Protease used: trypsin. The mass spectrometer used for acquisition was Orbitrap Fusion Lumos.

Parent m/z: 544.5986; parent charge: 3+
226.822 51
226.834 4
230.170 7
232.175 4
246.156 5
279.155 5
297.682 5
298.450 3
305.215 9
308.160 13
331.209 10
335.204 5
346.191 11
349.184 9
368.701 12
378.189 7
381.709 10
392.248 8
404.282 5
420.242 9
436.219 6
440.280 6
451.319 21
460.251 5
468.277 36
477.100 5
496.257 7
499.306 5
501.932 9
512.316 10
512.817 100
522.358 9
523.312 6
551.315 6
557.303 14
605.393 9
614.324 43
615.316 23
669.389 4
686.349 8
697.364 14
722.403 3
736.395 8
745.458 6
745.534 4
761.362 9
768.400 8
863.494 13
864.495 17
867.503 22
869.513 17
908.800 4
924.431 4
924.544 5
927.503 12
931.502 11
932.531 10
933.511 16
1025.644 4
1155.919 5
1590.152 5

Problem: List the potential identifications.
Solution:
* [TMTpro]-YM[Oxidation]ANAM[Oxidation]GPEGVR: very strong

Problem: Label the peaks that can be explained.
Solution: y5++ = 279.155, cleaved tag = 305.215, y3 = 331.209, a1 = 440.280, y4 = 460.251, b1 = 468.277, b2-CH4SO = 551.315, y5 = 557.303, y6 = 614.324, b2 = 615.316, b3 = 686.349, y7-CH4SO = 697.364, b4-CH4SO = 736.395, y7 = 761.362, y8-CH4SO = 768.400

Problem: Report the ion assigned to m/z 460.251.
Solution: The peak at m/z 460.251 is the ion y4, which here means the last 4 residues (EGVR), charge 1+.

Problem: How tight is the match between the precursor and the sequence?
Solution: The m/z calculates to 544.5995, so the error is -1.7 ppm.

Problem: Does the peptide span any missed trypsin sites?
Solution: Count: 0.